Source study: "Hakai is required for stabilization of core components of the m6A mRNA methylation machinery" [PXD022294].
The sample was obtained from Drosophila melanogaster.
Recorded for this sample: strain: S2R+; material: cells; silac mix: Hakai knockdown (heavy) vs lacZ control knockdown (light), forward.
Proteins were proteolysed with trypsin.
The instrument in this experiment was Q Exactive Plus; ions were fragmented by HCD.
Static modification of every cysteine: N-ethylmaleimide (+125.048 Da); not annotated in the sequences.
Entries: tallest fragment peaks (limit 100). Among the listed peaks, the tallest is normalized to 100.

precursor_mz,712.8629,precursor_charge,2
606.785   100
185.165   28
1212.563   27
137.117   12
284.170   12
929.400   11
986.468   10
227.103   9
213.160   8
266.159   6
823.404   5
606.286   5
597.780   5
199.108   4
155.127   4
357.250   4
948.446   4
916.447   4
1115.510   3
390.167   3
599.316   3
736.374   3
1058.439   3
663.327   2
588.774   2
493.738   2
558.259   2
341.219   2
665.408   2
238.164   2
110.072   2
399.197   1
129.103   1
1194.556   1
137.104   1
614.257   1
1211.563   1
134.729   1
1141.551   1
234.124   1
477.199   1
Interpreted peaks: 155.13 -> y1, 284.17 -> y2, 399.20 -> y3, 599.32 -> y5, 736.37 -> y6, 823.40 -> y7, 986.47 -> y8, 493.74 -> y8²⁺, 1115.51 -> y9, 558.26 -> y9²⁺, 1212.56 -> y10, 606.79 -> y10²⁺, 663.33 -> y11²⁺, 213.16 -> b2, 1141.55 -> b10, 137.12 -> y1-H2O, 266.16 -> y2-H2O, 1194.56 -> y10-H2O, 597.78 -> y10-H2O²⁺, 185.17 -> a2, 199.11 -> int PE-CO, 227.10 -> int PE, 390.17 -> int PEY, 477.20 -> int PEYS, 614.26 -> int PEYSH, 110.07 -> imm(H)
Putative IDs: {"VIPEYSHSLDEK[Label:13C(6)15N(2)]": "99%"}
Calculated mass: 1423.7075 Da
Order not shown by the fragments: S8-L9